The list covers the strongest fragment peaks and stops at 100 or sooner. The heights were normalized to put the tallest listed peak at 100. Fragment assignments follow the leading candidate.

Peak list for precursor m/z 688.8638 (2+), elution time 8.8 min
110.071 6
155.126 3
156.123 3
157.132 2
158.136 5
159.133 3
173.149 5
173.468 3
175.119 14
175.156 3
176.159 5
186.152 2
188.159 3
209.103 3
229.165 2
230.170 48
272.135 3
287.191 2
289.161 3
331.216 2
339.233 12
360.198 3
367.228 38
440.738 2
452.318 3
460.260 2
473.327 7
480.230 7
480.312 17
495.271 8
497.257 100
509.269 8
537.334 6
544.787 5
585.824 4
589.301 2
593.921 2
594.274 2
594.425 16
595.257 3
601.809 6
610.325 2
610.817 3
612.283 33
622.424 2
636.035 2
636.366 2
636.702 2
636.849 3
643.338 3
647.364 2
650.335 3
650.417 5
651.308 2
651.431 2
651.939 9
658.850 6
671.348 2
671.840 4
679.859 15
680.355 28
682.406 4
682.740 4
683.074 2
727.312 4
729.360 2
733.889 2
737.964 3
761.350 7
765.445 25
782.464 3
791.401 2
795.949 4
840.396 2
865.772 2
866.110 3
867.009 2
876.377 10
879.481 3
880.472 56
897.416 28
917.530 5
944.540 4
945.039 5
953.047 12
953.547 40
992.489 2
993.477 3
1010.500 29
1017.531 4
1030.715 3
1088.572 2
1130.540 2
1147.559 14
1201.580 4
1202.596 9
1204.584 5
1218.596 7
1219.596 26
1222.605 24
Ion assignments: 175.119 (y1) | 289.161 (y2) | 360.198 (y3) | 497.257 (y4) | 612.283 (y5) | 727.312 (y6) | 840.396 (y7) | 897.416 (y8) | 1010.500 (y9) | 367.228 (b1) | 480.312 (b2) | 537.334 (b3) | 650.417 (b4) | 765.445 (b5) | 880.472 (b6) | 440.738 (b6 2+) | 1017.531 (b7) | 509.269 (b7 2+) | 1088.572 (b8) | 544.787 (b8 2+) | 601.809 (b9 2+) | 272.135 (y2-NH3) | 480.230 (y4-NH3) | 594.274 (y5-H2O) | 595.257 (y5-NH3) | 992.489 (y9-H2O) | 993.477 (y9-NH3) | 339.233 (a1) | 452.318 (a2) | 622.424 (a4) | 679.859 (precursor-H2O 2+) | 680.355 (precursor-NH3 2+) | 209.103 (int(HA)) | 110.071 (immonium H) | 230.170 (intact tag)
Assignment: [TMT6plex]-HLGLDDHANR (prob. 0.99)
Chemical formula: C55[13C]4H94N19[15N]O18
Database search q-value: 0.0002
Source protein: Isocitrate dehydrogenase [NAD] subunit 1, mitochondrial (CTHT_0055800, G0SC38)
Protein's organism: Chaetomium thermophilum
Stretches of unproven order: none

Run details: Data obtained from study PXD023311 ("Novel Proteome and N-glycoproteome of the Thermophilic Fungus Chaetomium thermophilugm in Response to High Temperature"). The sample material stems from Thermochaetoides thermophila. Experimental condition: strain: CGMCC 3.17990; material: mycelium; medium: CCM medium; time: 3 days growth; temperature: 30, 50 and 55 °C mixed in one TMT set; fraction: 10. The proteins underwent trypsin digestion. Spectra from Q Exactive Plus, fragmentation method HCD.